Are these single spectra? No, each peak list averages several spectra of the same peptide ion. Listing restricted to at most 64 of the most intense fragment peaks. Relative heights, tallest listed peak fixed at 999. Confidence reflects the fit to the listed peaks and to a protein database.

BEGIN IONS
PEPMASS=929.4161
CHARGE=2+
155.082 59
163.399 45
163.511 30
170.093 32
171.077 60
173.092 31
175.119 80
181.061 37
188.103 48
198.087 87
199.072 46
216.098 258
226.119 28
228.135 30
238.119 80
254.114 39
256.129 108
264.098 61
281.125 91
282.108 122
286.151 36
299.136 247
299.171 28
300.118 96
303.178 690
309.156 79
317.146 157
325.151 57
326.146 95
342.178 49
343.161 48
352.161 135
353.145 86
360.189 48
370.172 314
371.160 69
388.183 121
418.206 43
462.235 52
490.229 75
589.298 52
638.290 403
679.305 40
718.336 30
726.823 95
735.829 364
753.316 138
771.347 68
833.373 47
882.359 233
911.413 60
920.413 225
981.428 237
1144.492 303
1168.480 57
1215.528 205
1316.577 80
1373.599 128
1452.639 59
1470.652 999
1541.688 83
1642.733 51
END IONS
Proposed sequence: QSTAPGTAYVEDGYDQR (high, 99%)
Theoretical neutral mass: 1856.8177 Da; Share of listed intensity explained: 82%
Annotation:
155.08 int(PG)
173.09 int(TA)
175.12 y1
188.10 a2
198.09 b2-H2O
199.07 b2-NH3
216.10 b2
226.12 int(APG)
238.12 int(PGT-H2O)
256.13 int(PGT)
286.15 y2-NH3
299.14 b3-H2O
300.12 b3-NH3
303.18 y2
317.15 b3
360.19 a4
370.17 b4-H2O
371.16 b4-NH3
388.18 b4
418.21 y3
490.23 int(PGTAY)
589.30 int(PGTAYV)
638.29 y5
726.82 y13-H2O²⁺
735.83 y13²⁺
753.32 y6
771.35 y14²⁺
882.36 y7
920.41 p-H2O²⁺
981.43 y8
1144.49 y9
1215.53 y10
1316.58 y11
1373.60 y12
1452.64 y13-H2O
1470.65 y13
1541.69 y14
1642.73 y15

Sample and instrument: Taxonomy: Escherichia coli. The fragments were produced by HCD.